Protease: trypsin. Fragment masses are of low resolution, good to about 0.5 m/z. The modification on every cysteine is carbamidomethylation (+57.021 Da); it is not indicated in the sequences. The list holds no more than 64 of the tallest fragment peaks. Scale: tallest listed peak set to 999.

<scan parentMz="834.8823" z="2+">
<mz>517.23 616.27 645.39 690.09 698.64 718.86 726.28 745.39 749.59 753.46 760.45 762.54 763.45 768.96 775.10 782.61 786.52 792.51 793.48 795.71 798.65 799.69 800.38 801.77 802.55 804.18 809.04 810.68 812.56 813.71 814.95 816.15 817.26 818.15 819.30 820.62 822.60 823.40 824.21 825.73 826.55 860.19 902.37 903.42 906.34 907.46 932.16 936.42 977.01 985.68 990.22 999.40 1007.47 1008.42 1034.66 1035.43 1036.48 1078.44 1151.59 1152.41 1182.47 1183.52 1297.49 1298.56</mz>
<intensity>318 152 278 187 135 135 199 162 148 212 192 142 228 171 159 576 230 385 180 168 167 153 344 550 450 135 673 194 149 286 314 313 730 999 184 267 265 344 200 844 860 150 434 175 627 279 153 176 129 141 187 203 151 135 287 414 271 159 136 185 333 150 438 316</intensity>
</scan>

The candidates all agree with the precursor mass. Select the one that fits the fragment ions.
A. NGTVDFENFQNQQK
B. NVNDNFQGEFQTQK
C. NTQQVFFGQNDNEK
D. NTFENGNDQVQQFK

Choose A, NGTVDFENFQNQQK. Matched b and y ions per candidate: 11 for A, 0 for B, 1 for C and 0 for D.

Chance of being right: 99%
Ions assigned: 825.73 -> precursor-H2O++, 906.34 -> y7, 1297.49 -> y10, 1035.43 -> y8, 792.51 -> y6, 1182.47 -> y9, 517.23 -> y4, 1298.56 -> y10 isotope, 907.46 -> y7 isotope, 645.39 -> y5, 1036.48 -> y8 isotope, 1152.41 -> b10, 793.48 -> y6 isotope, 616.27 -> b6-H2O, 1183.52 -> y9 isotope